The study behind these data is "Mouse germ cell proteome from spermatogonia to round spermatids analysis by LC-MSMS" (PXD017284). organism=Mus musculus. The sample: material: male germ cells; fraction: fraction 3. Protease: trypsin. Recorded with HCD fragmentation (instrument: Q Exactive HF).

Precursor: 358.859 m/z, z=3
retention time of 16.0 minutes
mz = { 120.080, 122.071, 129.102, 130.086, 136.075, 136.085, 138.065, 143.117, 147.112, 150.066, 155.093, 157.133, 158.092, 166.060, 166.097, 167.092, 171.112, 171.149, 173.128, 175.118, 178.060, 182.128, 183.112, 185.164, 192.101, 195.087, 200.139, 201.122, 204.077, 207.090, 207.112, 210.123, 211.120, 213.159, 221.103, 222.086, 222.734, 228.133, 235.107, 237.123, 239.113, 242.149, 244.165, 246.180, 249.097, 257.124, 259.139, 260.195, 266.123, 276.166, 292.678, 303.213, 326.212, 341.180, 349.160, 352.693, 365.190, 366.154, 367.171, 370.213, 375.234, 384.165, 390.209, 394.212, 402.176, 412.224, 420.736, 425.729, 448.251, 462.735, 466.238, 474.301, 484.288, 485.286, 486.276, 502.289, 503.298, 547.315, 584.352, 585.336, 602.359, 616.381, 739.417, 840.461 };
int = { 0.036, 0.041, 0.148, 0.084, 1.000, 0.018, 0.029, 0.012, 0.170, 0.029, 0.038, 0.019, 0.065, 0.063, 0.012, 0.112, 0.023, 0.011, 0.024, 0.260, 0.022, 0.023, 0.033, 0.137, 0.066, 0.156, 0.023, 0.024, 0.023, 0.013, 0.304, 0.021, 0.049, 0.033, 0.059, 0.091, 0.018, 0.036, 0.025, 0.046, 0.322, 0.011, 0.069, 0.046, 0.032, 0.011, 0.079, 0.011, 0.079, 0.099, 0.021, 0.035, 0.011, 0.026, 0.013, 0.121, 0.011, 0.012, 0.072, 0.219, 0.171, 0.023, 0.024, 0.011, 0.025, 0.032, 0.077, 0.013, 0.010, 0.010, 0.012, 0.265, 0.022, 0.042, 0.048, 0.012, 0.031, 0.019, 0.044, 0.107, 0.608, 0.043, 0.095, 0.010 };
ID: AYTHQVVTR
Estimated probability: 0.99
Alternative assignments: none in contention
Backbone bonds with an ion: 7 of 8; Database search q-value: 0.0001; Source protein: Cyclin-dependent kinase 7 (Cdk7, Q03147); Organism: Mus musculus; Observed mass: 1073.555 Da
Matched peaks: y1 at 175.118, y2 at 276.166, y3 at 375.234, y4 at 474.301, y5 at 602.359, y6 at 739.417, y6 2+ at 370.213, y7 at 840.461, y7 2+ at 420.736, b2 at 235.107, y1-NH3 at 158.092, y2-NH3 at 259.139, y5-H2O at 584.352, y5-NH3 at 585.336, y5-H2O 2+ at 292.678, y7-NH3 2+ at 412.224, a2 at 207.112, VT-CO internal at 173.128, VT-H2O internal at 183.112, QV-CO internal at 200.139, VT internal at 201.122, TH-CO internal at 211.120, TH-H2O internal at 221.103, QV internal at 228.133, TH internal at 239.113, HQ internal at 266.123, THQ-H2O internal at 349.160, HQV internal at 365.190, THQ internal at 367.171, YTH-H2O internal at 384.165, YTH internal at 402.176, THQV internal at 466.238, immonium Y at 136.075